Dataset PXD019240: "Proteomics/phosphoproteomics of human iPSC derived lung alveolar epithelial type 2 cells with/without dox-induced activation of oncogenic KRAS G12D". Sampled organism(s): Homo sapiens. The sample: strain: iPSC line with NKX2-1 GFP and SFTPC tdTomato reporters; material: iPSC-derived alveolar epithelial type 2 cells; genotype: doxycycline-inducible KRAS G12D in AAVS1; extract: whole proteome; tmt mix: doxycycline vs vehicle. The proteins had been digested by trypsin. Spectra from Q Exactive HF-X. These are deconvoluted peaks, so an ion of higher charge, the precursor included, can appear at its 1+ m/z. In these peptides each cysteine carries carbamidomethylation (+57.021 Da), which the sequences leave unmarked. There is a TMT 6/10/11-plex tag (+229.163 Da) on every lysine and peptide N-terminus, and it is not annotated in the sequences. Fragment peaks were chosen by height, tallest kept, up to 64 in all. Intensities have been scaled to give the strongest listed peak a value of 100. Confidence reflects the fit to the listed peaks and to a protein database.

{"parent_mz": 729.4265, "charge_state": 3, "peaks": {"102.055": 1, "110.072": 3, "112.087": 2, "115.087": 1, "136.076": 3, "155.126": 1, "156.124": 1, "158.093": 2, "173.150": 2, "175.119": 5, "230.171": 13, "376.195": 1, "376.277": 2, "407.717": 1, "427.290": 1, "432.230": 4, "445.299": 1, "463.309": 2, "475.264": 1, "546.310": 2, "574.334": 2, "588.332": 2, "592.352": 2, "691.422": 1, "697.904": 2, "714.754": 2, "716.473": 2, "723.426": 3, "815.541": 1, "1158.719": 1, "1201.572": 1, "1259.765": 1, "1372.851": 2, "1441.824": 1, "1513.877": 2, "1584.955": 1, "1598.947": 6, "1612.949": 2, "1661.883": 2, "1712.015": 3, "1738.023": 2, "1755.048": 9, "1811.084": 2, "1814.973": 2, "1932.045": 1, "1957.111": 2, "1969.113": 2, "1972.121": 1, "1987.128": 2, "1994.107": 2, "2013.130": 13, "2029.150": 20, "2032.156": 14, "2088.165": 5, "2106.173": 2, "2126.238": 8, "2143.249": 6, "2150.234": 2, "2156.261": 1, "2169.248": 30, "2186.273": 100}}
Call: SDRPELTGAKVVVSGGR
Chance of being right: 99%
Molecular formula: C88[13C]8H166N26[15N]2O29
Monoisotopic mass: 2185.2585 Da
Precursor error: -0.4 ppm
Intensity explained: 54%
Bonds covered: 10 of 16
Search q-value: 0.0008
Source protein: Electron transfer flavoprotein subunit alpha, mitochondrial (ETFA, P13804)
Location: 207-223
Protein's organism: Homo sapiens
Measured neutral mass: 2185.258 Da
Annotation:
2186.273 → p
230.171 → whole tag
1755.048 → y15
1598.947 → y14
175.119 → y1
432.230 → b2
723.426 → p-H2O 3+
1712.015 → b12
1612.949 → b11
588.332 → b3
1513.877 → b10
1811.084 → b13
1372.851 → y12
112.087 → immonium R-NH3
574.334 → y6
158.093 → y1-NH3
1738.023 → y15-NH3
376.195 → y4
102.055 → immonium E
1584.955 → a11
1259.765 → y11
1158.719 → y10
407.717 → b5 2+
475.264 → y5